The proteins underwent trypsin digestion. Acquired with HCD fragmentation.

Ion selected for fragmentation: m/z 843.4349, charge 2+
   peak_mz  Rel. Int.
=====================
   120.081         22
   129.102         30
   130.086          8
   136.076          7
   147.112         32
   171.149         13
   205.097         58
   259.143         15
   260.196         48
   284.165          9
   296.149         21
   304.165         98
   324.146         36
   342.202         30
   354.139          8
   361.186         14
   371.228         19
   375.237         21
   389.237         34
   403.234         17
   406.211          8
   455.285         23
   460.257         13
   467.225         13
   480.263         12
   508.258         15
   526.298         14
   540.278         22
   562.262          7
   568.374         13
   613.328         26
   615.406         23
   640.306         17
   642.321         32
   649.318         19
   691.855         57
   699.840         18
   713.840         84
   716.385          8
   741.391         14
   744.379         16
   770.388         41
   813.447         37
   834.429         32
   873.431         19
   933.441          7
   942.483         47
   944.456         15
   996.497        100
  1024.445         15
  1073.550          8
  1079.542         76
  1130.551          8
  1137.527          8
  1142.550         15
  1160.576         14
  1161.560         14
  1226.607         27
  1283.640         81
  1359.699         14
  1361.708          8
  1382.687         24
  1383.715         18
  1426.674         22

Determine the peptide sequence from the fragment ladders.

Precursor neutral mass is 1684.855 Da (m/z 843.4349, charge state 2+).

y ladder from the C-terminus, baseline water + proton = 19.018:
y1 147.112: +128.094 = K
y2 260.196: +113.084 = L/I
y3 389.237: +129.041 = E
y4 526.298: +137.061 = H
y5 613.328: +87.030 = S
y7 813.447: +200.119 = a gap, perhaps L/I + S, or T + V
y8 942.483: +129.036 = E
y9 1079.542: +137.059 = H
y10 1226.607: +147.065 = F
y11 1283.640: +57.033 = G
Delta mass, final y ion to intact peptide (MH+): 402.22 = a stretch of undetermined residues

The b series is read from the N-terminus and starts from a proton (1.007):
b2 205.097: +204.090 = a gap, perhaps F + G
b3 304.165: +99.068 = V
b4 403.234: +99.069 = V
b5 460.257: +57.023 = G
b7 744.379: +284.122 = a gap, perhaps F + H
b8 873.431: +129.052 = E
b10 1073.550: +200.119 = a gap, perhaps L/I + S, or T + V
b11 1160.576: +87.026 = S
b13 1426.674: +266.098 = a gap, perhaps E + H
End of the b ladder to MH+ - H2O: 241.18 = a gap, perhaps K + L/I

Partial sequence: [gap 204.090]VVGFHE[gap 200.119]SHELK. L = Leu or Ile.

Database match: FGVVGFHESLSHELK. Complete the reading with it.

The gap of 204.090 is FG, calculated 204.090.
The gap of 200.119 is SL, calculated 200.116.
The whole peptide comes to 1684.857 Da, against 1684.855 measured.

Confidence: almost certain, 99%
Peak identities:
304.165: b3+
713.840: b13++
1283.640: y11+
1079.542: y9+
205.097: b2+
691.855: y12++
260.196: y2+
942.483: y8+
770.388: b14++
813.447: y7+
389.237: y3+
834.429: precursor-H2O++
147.112: y1+
642.321: y11++
129.102: y1-H2O+
1226.607: y10+
613.328: y5+
1382.687: y12+
540.278: y9++
120.081: immonium F
1426.674: b13+
375.237: a4+
873.431: b8+
649.318: b12++
371.228: y3-H2O+
640.306: b12-H2O++
403.234: b4+
744.379: b7+
1142.550: b11-H2O+
741.391: y13++
1160.576: b11+
526.298: y4+
467.225: int. HESL
460.257: b5+
354.139: int. HES
130.086: y1-NH3+
1073.550: b10+
716.385: a7+